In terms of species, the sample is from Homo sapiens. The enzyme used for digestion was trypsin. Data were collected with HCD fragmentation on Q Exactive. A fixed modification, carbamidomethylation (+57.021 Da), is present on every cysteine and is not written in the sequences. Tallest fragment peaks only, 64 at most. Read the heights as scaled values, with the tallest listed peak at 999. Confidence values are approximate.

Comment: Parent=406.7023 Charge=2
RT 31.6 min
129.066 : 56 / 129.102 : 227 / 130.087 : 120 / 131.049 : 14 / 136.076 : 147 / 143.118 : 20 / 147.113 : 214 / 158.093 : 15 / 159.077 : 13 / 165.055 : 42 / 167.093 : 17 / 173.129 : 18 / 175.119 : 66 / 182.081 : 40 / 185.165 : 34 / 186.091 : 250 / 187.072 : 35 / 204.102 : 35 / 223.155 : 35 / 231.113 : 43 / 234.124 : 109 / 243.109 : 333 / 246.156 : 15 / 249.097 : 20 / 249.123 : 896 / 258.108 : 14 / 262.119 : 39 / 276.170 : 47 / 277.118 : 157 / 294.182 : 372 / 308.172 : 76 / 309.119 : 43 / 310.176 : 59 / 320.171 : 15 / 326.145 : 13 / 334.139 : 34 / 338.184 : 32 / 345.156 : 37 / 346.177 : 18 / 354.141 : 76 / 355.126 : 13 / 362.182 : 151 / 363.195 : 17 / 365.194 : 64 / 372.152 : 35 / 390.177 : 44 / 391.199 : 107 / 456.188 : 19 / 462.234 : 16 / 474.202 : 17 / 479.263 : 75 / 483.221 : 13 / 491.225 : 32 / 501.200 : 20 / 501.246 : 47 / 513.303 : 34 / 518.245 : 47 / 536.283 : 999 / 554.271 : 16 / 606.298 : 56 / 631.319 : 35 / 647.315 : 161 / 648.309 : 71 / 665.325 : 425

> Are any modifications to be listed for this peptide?
None to report.

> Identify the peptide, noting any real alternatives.
FEGANFK
Certainty: very strong

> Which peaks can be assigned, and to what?
147.113 y1; 294.182 y2; 479.263 y4; 536.283 y5; 665.325 y6; 277.118 b2; 334.139 b3; 129.102 y1-H2O; 130.087 y1-NH3; 276.170 y2-H2O; 391.199 y3-NH3; 462.234 y4-NH3; 647.315 y6-H2O; 249.123 a2; 129.066 internal GA; 159.077 internal EG-CO; 187.072 internal EG; 234.124 internal NF-CO; 243.109 internal GAN; 258.108 internal EGA; 262.119 internal NF; 372.152 internal EGAN; 390.177 internal GANF

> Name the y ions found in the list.
y1, y2, y4, y5 and y6.

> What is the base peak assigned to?
Ion: y5. m/z: 536.283. Corresponds to the last 5 residues (GANFK), charge 1+.

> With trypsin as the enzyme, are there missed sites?
Count: 0.